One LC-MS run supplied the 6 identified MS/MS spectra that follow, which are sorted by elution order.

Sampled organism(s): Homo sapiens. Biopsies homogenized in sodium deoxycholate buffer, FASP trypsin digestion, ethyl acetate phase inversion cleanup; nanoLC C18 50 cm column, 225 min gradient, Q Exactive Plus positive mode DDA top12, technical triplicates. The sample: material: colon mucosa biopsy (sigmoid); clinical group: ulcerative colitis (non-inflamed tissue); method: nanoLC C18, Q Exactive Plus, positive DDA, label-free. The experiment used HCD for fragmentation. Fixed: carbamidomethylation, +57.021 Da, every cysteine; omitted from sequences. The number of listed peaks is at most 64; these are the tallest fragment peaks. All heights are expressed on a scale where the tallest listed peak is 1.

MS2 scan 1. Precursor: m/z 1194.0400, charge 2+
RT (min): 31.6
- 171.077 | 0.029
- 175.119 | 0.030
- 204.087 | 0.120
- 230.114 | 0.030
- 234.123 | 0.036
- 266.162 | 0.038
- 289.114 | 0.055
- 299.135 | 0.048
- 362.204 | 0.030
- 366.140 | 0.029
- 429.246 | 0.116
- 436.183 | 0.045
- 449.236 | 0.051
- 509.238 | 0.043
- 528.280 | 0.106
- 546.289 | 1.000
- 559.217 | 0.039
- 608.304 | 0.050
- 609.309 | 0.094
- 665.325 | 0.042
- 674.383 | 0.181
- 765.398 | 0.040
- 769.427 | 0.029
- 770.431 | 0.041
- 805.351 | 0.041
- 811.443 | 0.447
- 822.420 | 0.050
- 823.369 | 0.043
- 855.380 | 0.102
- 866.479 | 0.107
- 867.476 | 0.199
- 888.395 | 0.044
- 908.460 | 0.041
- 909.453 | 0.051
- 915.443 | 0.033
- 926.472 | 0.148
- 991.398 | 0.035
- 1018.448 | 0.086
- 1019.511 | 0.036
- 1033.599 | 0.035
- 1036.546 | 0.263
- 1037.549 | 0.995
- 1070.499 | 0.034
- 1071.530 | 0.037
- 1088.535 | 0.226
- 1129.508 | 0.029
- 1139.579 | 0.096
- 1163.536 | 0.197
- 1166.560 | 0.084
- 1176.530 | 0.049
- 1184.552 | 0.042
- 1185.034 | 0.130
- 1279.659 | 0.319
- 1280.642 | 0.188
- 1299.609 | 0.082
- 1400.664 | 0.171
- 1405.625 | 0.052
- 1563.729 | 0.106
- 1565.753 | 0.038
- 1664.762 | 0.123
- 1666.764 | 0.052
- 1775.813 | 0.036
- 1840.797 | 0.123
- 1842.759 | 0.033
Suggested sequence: SSNFGTQTYTCNVDHKPSNTK with an M+1 precursor
Match confidence: very likely, 90%
Peak annotations:
- 171.077 | 0.029 = unknown
- 175.119 | 0.030 = unknown
- 204.087 | 0.120 = unknown
- 230.114 | 0.030 = int(TQ)
- 234.123 | 0.036 = unknown
- 266.162 | 0.038 = int(HK)
- 289.114 | 0.055 = b3
- 299.135 | 0.048 = int(PSN)
- 362.204 | 0.030 = y3
- 366.140 | 0.029 = unknown
- 429.246 | 0.116 = unknown
- 436.183 | 0.045 = b4
- 449.236 | 0.051 = y4
- 509.238 | 0.043 = unknown
- 528.280 | 0.106 = y5-H2O
- 546.289 | 1.000 = y5
- 559.217 | 0.039 = unknown
- 608.304 | 0.050 = unknown
- 609.309 | 0.094 = unknown
- 665.325 | 0.042 = unknown
- 674.383 | 0.181 = y6
- 765.398 | 0.040 = unknown
- 769.427 | 0.029 = unknown
- 770.431 | 0.041 = unknown
- 805.351 | 0.041 = b8-H2O
- 811.443 | 0.447 = y7
- 822.420 | 0.050 = unknown
- 823.369 | 0.043 = b8
- 855.380 | 0.102 = unknown
- 866.479 | 0.107 = unknown
- 867.476 | 0.199 = unknown
- 888.395 | 0.044 = y15-NH3²⁺
- 908.460 | 0.041 = y8-H2O
- 909.453 | 0.051 = y8-NH3
- 915.443 | 0.033 = unknown
- 926.472 | 0.148 = y8
- 991.398 | 0.035 = unknown
- 1018.448 | 0.086 = unknown
- 1019.511 | 0.036 = unknown
- 1033.599 | 0.035 = unknown
- 1036.546 | 0.263 = unknown
- 1037.549 | 0.995 = unknown
- 1070.499 | 0.034 = unknown
- 1071.530 | 0.037 = unknown
- 1088.535 | 0.226 = unknown
- 1129.508 | 0.029 = unknown
- 1139.579 | 0.096 = y10
- 1163.536 | 0.197 = unknown
- 1166.560 | 0.084 = unknown
- 1176.530 | 0.049 = unknown
- 1184.552 | 0.042 = unknown
- 1185.034 | 0.130 = precursor-NH3²⁺
- 1279.659 | 0.319 = unknown
- 1280.642 | 0.188 = unknown
- 1299.609 | 0.082 = y11
- 1400.664 | 0.171 = y12
- 1405.625 | 0.052 = unknown
- 1563.729 | 0.106 = y13
- 1565.753 | 0.038 = unknown
- 1664.762 | 0.123 = y14
- 1666.764 | 0.052 = unknown
- 1775.813 | 0.036 = y15-NH3
- 1840.797 | 0.123 = b16
- 1842.759 | 0.033 = unknown

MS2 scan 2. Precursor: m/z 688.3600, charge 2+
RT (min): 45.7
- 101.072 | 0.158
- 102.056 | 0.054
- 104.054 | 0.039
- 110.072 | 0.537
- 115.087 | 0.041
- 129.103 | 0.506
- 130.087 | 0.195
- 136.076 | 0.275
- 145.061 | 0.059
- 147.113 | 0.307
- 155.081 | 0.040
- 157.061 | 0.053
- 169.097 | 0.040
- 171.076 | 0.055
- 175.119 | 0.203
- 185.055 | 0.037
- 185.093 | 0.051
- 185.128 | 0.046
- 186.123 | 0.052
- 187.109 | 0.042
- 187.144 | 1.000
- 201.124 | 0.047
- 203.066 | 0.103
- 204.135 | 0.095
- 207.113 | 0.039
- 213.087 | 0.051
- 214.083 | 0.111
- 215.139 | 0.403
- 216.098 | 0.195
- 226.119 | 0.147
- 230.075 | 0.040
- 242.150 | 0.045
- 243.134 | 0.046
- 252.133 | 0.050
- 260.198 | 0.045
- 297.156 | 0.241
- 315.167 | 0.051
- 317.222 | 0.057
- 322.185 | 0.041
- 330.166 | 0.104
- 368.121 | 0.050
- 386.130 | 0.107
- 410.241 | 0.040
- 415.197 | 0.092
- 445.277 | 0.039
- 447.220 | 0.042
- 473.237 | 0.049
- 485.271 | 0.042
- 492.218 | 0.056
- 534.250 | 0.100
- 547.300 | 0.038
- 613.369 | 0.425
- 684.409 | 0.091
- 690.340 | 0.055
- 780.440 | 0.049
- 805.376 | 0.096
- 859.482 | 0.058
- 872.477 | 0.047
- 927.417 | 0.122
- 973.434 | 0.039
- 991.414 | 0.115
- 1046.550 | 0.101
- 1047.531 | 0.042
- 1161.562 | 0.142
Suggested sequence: TLDSSSTAPAQLGK
Match confidence: near certain, 99%
Peak annotations:
- 101.072 | 0.158 = imm(Q)
- 102.056 | 0.054 = unknown
- 104.054 | 0.039 = unknown
- 110.072 | 0.537 = unknown
- 115.087 | 0.041 = unknown
- 129.103 | 0.506 = y1-H2O
- 130.087 | 0.195 = y1-NH3
- 136.076 | 0.275 = unknown
- 145.061 | 0.059 = unknown
- 147.113 | 0.307 = y1
- 155.081 | 0.040 = unknown
- 157.061 | 0.053 = unknown
- 169.097 | 0.040 = unknown
- 171.076 | 0.055 = unknown
- 175.119 | 0.203 = unknown
- 185.055 | 0.037 = unknown
- 185.093 | 0.051 = unknown
- 185.128 | 0.046 = unknown
- 186.123 | 0.052 = y2-H2O
- 187.109 | 0.042 = y2-NH3
- 187.144 | 1.000 = a2
- 201.124 | 0.047 = unknown
- 203.066 | 0.103 = unknown
- 204.135 | 0.095 = y2
- 207.113 | 0.039 = unknown
- 213.087 | 0.051 = unknown
- 214.083 | 0.111 = unknown
- 215.139 | 0.403 = b2
- 216.098 | 0.195 = unknown
- 226.119 | 0.147 = unknown
- 230.075 | 0.040 = unknown
- 242.150 | 0.045 = unknown
- 243.134 | 0.046 = unknown
- 252.133 | 0.050 = unknown
- 260.198 | 0.045 = unknown
- 297.156 | 0.241 = int(PAQ)
- 315.167 | 0.051 = unknown
- 317.222 | 0.057 = y3
- 322.185 | 0.041 = unknown
- 330.166 | 0.104 = b3
- 368.121 | 0.050 = unknown
- 386.130 | 0.107 = unknown
- 410.241 | 0.040 = int(PAQL)
- 415.197 | 0.092 = unknown
- 445.277 | 0.039 = y4
- 447.220 | 0.042 = unknown
- 473.237 | 0.049 = unknown
- 485.271 | 0.042 = unknown
- 492.218 | 0.056 = unknown
- 534.250 | 0.100 = unknown
- 547.300 | 0.038 = unknown
- 613.369 | 0.425 = y6
- 684.409 | 0.091 = y7
- 690.340 | 0.055 = unknown
- 780.440 | 0.049 = unknown
- 805.376 | 0.096 = unknown
- 859.482 | 0.058 = unknown
- 872.477 | 0.047 = y9
- 927.417 | 0.122 = unknown
- 973.434 | 0.039 = unknown
- 991.414 | 0.115 = unknown
- 1046.550 | 0.101 = y11
- 1047.531 | 0.042 = unknown
- 1161.562 | 0.142 = y12

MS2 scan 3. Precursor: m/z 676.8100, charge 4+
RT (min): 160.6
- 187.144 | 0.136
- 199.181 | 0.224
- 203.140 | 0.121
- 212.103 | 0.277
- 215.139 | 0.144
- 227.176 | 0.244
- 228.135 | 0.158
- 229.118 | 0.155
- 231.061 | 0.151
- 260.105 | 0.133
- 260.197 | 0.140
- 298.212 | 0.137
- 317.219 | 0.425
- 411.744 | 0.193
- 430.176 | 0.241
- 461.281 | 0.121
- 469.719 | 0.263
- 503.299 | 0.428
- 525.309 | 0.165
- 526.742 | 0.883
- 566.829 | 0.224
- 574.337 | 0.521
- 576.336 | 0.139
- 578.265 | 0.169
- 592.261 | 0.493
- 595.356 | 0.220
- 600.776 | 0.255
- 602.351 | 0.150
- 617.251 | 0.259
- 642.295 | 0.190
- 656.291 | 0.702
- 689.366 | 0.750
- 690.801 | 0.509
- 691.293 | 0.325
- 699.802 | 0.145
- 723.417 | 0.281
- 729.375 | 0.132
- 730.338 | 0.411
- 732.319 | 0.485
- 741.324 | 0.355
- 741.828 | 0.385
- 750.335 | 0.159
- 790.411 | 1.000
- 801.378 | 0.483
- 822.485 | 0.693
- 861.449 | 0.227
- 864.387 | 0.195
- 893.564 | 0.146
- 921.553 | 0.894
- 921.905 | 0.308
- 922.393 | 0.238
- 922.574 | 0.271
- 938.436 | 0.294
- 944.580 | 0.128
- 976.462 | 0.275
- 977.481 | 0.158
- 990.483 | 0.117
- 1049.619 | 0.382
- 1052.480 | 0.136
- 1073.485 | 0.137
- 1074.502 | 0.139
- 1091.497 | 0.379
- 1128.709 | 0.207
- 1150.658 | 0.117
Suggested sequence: SDREEIAHNMQSTLDDATDAWGIK with an M+1 precursor
Match confidence: very likely, 90%
Peak annotations:
- 187.144 | 0.136 = int(TL-CO)
- 199.181 | 0.224 = unknown
- 203.140 | 0.121 = unknown
- 212.103 | 0.277 = unknown
- 215.139 | 0.144 = int(TL)
- 227.176 | 0.244 = unknown
- 228.135 | 0.158 = unknown
- 229.118 | 0.155 = int(LD)
- 231.061 | 0.151 = int(DD)
- 260.105 | 0.133 = int(MQ)
- 260.197 | 0.140 = y2
- 298.212 | 0.137 = unknown
- 317.219 | 0.425 = y3
- 411.744 | 0.193 = unknown
- 430.176 | 0.241 = int(DAWG)
- 461.281 | 0.121 = unknown
- 469.719 | 0.263 = b8²⁺
- 503.299 | 0.428 = y4
- 525.309 | 0.165 = unknown
- 526.742 | 0.883 = b9²⁺
- 566.829 | 0.224 = unknown
- 574.337 | 0.521 = y5
- 576.336 | 0.139 = unknown
- 578.265 | 0.169 = unknown
- 592.261 | 0.493 = b10²⁺
- 595.356 | 0.220 = unknown
- 600.776 | 0.255 = unknown
- 602.351 | 0.150 = unknown
- 617.251 | 0.259 = b5
- 642.295 | 0.190 = unknown
- 656.291 | 0.702 = b11²⁺
- 689.366 | 0.750 = y6
- 690.801 | 0.509 = b12-H2O²⁺
- 691.293 | 0.325 = b12-NH3²⁺
- 699.802 | 0.145 = b12²⁺
- 723.417 | 0.281 = unknown
- 729.375 | 0.132 = unknown
- 730.338 | 0.411 = b6
- 732.319 | 0.485 = unknown
- 741.324 | 0.355 = b13-H2O²⁺
- 741.828 | 0.385 = b13-NH3²⁺
- 750.335 | 0.159 = b13²⁺
- 790.411 | 1.000 = y7
- 801.378 | 0.483 = b7
- 822.485 | 0.693 = unknown
- 861.449 | 0.227 = y8
- 864.387 | 0.195 = b15²⁺
- 893.564 | 0.146 = unknown
- 921.553 | 0.894 = unknown
- 921.905 | 0.308 = b16²⁺
- 922.393 | 0.238 = unknown
- 922.574 | 0.271 = unknown
- 938.436 | 0.294 = b8
- 944.580 | 0.128 = unknown
- 976.462 | 0.275 = y9
- 977.481 | 0.158 = unknown
- 990.483 | 0.117 = unknown
- 1049.619 | 0.382 = unknown
- 1052.480 | 0.136 = b9
- 1073.485 | 0.137 = y10-H2O
- 1074.502 | 0.139 = unknown
- 1091.497 | 0.379 = y10
- 1128.709 | 0.207 = unknown
- 1150.658 | 0.117 = unknown

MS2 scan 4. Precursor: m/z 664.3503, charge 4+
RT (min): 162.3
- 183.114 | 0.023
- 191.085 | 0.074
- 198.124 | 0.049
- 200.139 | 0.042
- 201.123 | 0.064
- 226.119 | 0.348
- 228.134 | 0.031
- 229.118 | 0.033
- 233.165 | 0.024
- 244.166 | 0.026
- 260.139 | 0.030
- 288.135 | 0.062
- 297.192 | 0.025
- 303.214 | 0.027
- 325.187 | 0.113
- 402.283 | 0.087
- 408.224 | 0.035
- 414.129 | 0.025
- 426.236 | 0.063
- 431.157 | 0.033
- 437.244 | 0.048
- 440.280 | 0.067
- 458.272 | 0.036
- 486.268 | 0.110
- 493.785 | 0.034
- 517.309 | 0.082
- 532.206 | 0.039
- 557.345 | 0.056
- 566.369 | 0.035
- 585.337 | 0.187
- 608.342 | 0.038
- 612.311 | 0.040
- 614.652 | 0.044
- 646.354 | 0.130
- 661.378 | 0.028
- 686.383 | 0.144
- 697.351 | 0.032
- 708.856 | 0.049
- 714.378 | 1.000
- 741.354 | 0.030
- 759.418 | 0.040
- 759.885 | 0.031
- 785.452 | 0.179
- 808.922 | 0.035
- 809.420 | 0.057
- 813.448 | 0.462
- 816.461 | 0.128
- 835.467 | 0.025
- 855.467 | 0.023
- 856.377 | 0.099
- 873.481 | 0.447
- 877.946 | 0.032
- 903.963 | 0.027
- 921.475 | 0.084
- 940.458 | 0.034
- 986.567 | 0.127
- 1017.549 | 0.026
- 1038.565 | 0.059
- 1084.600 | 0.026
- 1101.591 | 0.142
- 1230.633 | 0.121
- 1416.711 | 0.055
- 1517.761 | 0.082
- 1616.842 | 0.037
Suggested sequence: RETVVEVPQVTWEDIGGLEDVKR
Match confidence: near certain, 99%
Peak annotations:
- 183.114 | 0.023 = int(TV-H2O)
- 191.085 | 0.074 = unknown
- 198.124 | 0.049 = int(PQ-CO)
- 200.139 | 0.042 = int(QV-CO)
- 201.123 | 0.064 = int(TV)
- 226.119 | 0.348 = int(PQ)
- 228.134 | 0.031 = int(QV)
- 229.118 | 0.033 = int(VE)
- 233.165 | 0.024 = unknown
- 244.166 | 0.026 = unknown
- 260.139 | 0.030 = int(TW-CO)
- 288.135 | 0.062 = int(TW)
- 297.192 | 0.025 = unknown
- 303.214 | 0.027 = y2
- 325.187 | 0.113 = int(VPQ)
- 402.283 | 0.087 = y3
- 408.224 | 0.035 = unknown
- 414.129 | 0.025 = unknown
- 426.236 | 0.063 = int(PQVT)
- 431.157 | 0.033 = int(WED)
- 437.244 | 0.048 = y8²⁺
- 440.280 | 0.067 = unknown
- 458.272 | 0.036 = a4
- 486.268 | 0.110 = b4
- 493.785 | 0.034 = y9²⁺
- 517.309 | 0.082 = y4
- 532.206 | 0.039 = int(TWED)
- 557.345 | 0.056 = a5
- 566.369 | 0.035 = unknown
- 585.337 | 0.187 = b5
- 608.342 | 0.038 = unknown
- 612.311 | 0.040 = int(PQVTW)
- 614.652 | 0.044 = y16³⁺
- 646.354 | 0.130 = y5
- 661.378 | 0.028 = unknown
- 686.383 | 0.144 = a6
- 697.351 | 0.032 = b6-NH3
- 708.856 | 0.049 = y12²⁺
- 714.378 | 1.000 = b6
- 741.354 | 0.030 = int(PQVTWE)
- 759.418 | 0.040 = unknown
- 759.885 | 0.031 = unknown
- 785.452 | 0.179 = a7
- 808.922 | 0.035 = y14²⁺
- 809.420 | 0.057 = y14²⁺ 13C
- 813.448 | 0.462 = b7
- 816.461 | 0.128 = y7
- 835.467 | 0.025 = unknown
- 855.467 | 0.023 = y8-H2O
- 856.377 | 0.099 = unknown
- 873.481 | 0.447 = y8
- 877.946 | 0.032 = unknown
- 903.963 | 0.027 = unknown
- 921.475 | 0.084 = y16²⁺
- 940.458 | 0.034 = unknown
- 986.567 | 0.127 = y9
- 1017.549 | 0.026 = unknown
- 1038.565 | 0.059 = b9
- 1084.600 | 0.026 = unknown
- 1101.591 | 0.142 = y10
- 1230.633 | 0.121 = y11
- 1416.711 | 0.055 = y12
- 1517.761 | 0.082 = y13
- 1616.842 | 0.037 = y14

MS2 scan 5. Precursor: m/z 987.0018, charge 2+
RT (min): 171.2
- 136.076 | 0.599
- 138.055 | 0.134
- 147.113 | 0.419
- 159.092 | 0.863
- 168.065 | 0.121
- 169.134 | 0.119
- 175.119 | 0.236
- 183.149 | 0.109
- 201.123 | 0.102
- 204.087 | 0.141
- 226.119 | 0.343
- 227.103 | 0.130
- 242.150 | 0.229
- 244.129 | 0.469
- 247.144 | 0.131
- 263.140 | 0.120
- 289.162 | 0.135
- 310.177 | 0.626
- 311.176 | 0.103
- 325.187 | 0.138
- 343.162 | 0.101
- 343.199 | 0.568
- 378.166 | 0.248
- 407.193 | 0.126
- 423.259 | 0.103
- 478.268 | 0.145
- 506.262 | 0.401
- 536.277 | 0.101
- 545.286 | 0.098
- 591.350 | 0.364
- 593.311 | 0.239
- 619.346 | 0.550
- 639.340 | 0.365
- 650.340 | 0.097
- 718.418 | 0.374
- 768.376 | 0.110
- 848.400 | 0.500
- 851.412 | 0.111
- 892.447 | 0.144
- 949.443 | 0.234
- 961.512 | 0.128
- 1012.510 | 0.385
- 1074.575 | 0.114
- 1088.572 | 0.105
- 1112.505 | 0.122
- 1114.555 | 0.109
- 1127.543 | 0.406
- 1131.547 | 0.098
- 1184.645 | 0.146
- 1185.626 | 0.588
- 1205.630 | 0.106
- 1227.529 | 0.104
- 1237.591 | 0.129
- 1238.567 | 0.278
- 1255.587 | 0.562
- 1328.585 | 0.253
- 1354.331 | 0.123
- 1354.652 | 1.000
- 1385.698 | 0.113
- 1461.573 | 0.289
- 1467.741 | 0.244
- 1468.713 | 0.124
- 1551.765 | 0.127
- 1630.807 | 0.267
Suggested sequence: KDVYIVQDLMETDLYK
Match confidence: near certain, 99%
Peak annotations:
- 136.076 | 0.599 = imm(Y)
- 138.055 | 0.134 = unknown
- 147.113 | 0.419 = y1
- 159.092 | 0.863 = unknown
- 168.065 | 0.121 = unknown
- 169.134 | 0.119 = unknown
- 175.119 | 0.236 = unknown
- 183.149 | 0.109 = unknown
- 201.123 | 0.102 = unknown
- 204.087 | 0.141 = unknown
- 226.119 | 0.343 = b2-H2O
- 227.103 | 0.130 = b2-NH3
- 242.150 | 0.229 = unknown
- 244.129 | 0.469 = b2
- 247.144 | 0.131 = unknown
- 263.140 | 0.120 = int(VY)
- 289.162 | 0.135 = unknown
- 310.177 | 0.626 = y2
- 311.176 | 0.103 = unknown
- 325.187 | 0.138 = b3-H2O
- 343.162 | 0.101 = int(VQD)
- 343.199 | 0.568 = b3
- 378.166 | 0.248 = int(DVY)
- 407.193 | 0.126 = unknown
- 423.259 | 0.103 = y3
- 478.268 | 0.145 = a4
- 506.262 | 0.401 = b4
- 536.277 | 0.101 = unknown
- 545.286 | 0.098 = unknown
- 591.350 | 0.364 = a5
- 593.311 | 0.239 = unknown
- 619.346 | 0.550 = b5
- 639.340 | 0.365 = y5
- 650.340 | 0.097 = unknown
- 718.418 | 0.374 = b6
- 768.376 | 0.110 = y6
- 848.400 | 0.500 = unknown
- 851.412 | 0.111 = unknown
- 892.447 | 0.144 = unknown
- 949.443 | 0.234 = unknown
- 961.512 | 0.128 = b8
- 1012.510 | 0.385 = y8
- 1074.575 | 0.114 = b9
- 1088.572 | 0.105 = unknown
- 1112.505 | 0.122 = unknown
- 1114.555 | 0.109 = unknown
- 1127.543 | 0.406 = y9
- 1131.547 | 0.098 = unknown
- 1184.645 | 0.146 = unknown
- 1185.626 | 0.588 = unknown
- 1205.630 | 0.106 = b10
- 1227.529 | 0.104 = unknown
- 1237.591 | 0.129 = y10-H2O
- 1238.567 | 0.278 = y10-NH3
- 1255.587 | 0.562 = y10
- 1328.585 | 0.253 = unknown
- 1354.331 | 0.123 = unknown
- 1354.652 | 1.000 = y11
- 1385.698 | 0.113 = unknown
- 1461.573 | 0.289 = unknown
- 1467.741 | 0.244 = y12
- 1468.713 | 0.124 = unknown
- 1551.765 | 0.127 = unknown
- 1630.807 | 0.267 = y13

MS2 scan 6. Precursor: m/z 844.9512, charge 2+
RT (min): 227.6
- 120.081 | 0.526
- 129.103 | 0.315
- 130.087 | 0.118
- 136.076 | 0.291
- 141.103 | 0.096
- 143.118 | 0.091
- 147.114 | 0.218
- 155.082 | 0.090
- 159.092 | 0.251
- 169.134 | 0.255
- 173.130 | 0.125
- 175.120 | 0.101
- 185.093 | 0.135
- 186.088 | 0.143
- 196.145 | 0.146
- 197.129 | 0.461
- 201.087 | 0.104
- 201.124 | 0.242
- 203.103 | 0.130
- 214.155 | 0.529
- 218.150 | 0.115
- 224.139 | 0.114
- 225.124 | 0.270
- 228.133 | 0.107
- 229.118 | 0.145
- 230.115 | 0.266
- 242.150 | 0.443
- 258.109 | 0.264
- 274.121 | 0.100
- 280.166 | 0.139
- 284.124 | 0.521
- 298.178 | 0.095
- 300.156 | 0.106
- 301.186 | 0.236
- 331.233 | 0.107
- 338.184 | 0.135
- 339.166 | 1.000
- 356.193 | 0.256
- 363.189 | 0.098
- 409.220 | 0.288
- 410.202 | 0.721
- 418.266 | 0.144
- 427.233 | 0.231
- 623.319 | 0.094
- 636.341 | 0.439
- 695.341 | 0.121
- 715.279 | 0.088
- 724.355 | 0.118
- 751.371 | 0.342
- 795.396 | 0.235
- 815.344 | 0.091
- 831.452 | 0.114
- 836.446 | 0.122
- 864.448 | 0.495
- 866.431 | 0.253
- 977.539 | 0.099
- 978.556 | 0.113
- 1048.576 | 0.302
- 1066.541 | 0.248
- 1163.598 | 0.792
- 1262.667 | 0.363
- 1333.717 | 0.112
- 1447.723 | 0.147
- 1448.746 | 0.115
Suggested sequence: QLNAVDALIDSMSLAK
Match confidence: near certain, 99%
Peak annotations:
- 120.081 | 0.526 = unknown
- 129.103 | 0.315 = y1-H2O
- 130.087 | 0.118 = y1-NH3
- 136.076 | 0.291 = unknown
- 141.103 | 0.096 = unknown
- 143.118 | 0.091 = unknown
- 147.114 | 0.218 = y1
- 155.082 | 0.090 = unknown
- 159.092 | 0.251 = unknown
- 169.134 | 0.255 = unknown
- 173.130 | 0.125 = unknown
- 175.120 | 0.101 = unknown
- 185.093 | 0.135 = unknown
- 186.088 | 0.143 = int(NA)
- 196.145 | 0.146 = unknown
- 197.129 | 0.461 = unknown
- 201.087 | 0.104 = unknown
- 201.124 | 0.242 = y2-NH3
- 203.103 | 0.130 = unknown
- 214.155 | 0.529 = a2
- 218.150 | 0.115 = y2
- 224.139 | 0.114 = b2-H2O
- 225.124 | 0.270 = b2-NH3
- 228.133 | 0.107 = int(LN)
- 229.118 | 0.145 = int(ID)
- 230.115 | 0.266 = unknown
- 242.150 | 0.443 = b2
- 258.109 | 0.264 = unknown
- 274.121 | 0.100 = unknown
- 280.166 | 0.139 = unknown
- 284.124 | 0.521 = unknown
- 298.178 | 0.095 = unknown
- 300.156 | 0.106 = int(DAL)
- 301.186 | 0.236 = unknown
- 331.233 | 0.107 = y3
- 338.184 | 0.135 = b3-H2O
- 339.166 | 1.000 = b3-NH3
- 356.193 | 0.256 = b3
- 363.189 | 0.098 = unknown
- 409.220 | 0.288 = b4-H2O
- 410.202 | 0.721 = b4-NH3
- 418.266 | 0.144 = y4
- 427.233 | 0.231 = b4
- 623.319 | 0.094 = b6-H2O
- 636.341 | 0.439 = y6
- 695.341 | 0.121 = b7-NH3
- 715.279 | 0.088 = unknown
- 724.355 | 0.118 = unknown
- 751.371 | 0.342 = y7
- 795.396 | 0.235 = unknown
- 815.344 | 0.091 = unknown
- 831.452 | 0.114 = unknown
- 836.446 | 0.122 = precursor-NH3²⁺
- 864.448 | 0.495 = y8
- 866.431 | 0.253 = unknown
- 977.539 | 0.099 = y9
- 978.556 | 0.113 = unknown
- 1048.576 | 0.302 = y10
- 1066.541 | 0.248 = unknown
- 1163.598 | 0.792 = y11
- 1262.667 | 0.363 = y12
- 1333.717 | 0.112 = y13
- 1447.723 | 0.147 = y14
- 1448.746 | 0.115 = unknown